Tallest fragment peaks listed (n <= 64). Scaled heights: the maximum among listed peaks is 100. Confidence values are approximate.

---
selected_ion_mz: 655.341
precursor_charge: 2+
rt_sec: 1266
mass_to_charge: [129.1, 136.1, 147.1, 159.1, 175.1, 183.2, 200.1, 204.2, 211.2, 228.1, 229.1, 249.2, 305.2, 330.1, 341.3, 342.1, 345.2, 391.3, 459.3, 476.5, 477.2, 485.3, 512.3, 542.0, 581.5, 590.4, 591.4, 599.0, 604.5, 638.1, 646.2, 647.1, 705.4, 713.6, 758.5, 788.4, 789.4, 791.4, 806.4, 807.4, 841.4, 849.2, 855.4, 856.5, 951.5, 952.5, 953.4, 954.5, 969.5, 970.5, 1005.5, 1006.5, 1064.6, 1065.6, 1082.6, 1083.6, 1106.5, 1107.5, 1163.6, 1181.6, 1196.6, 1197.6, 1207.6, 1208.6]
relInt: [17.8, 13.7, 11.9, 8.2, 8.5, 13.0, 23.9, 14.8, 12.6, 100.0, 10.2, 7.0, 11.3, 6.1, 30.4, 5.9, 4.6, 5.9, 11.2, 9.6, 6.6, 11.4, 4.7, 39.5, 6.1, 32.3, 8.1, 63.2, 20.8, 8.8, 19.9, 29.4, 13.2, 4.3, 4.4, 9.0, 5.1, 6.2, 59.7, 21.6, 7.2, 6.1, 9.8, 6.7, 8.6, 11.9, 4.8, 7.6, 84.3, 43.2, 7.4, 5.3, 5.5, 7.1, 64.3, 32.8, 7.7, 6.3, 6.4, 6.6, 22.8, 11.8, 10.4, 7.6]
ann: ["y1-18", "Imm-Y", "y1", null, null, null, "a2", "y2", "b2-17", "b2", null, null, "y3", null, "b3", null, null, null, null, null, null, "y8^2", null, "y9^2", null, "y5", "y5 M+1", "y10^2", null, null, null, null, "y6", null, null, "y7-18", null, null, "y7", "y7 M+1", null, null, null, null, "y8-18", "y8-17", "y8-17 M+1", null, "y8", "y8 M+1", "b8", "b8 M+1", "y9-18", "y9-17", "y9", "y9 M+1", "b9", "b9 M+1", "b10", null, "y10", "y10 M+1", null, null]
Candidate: INLYTDRETGK, probability 99%
Share of listed intensity explained: 75%
Cleavages seen: 9 of 10
Observed mass: 1308.667 Da
Termini: one end was not made by the enzyme
Order taken from the database: R7-E8

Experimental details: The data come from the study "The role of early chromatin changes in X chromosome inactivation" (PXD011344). Taxonomy: Mus musculus. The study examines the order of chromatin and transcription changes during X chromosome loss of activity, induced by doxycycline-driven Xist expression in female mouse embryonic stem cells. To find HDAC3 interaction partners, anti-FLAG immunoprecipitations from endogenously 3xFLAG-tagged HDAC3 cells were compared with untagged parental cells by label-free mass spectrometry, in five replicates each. Conditions of this sample: strain: TX1072 female embryonic stem cell line or derived clone; material: embryonic stem cell nuclear extract; extract: anti-FLAG immunoprecipitation, on-bead digest. The sample was digested using trypsin. Peptides were fragmented with HCD and the spectra were recorded on Orbitrap Fusion. Fragment tolerance: 0.5 m/z.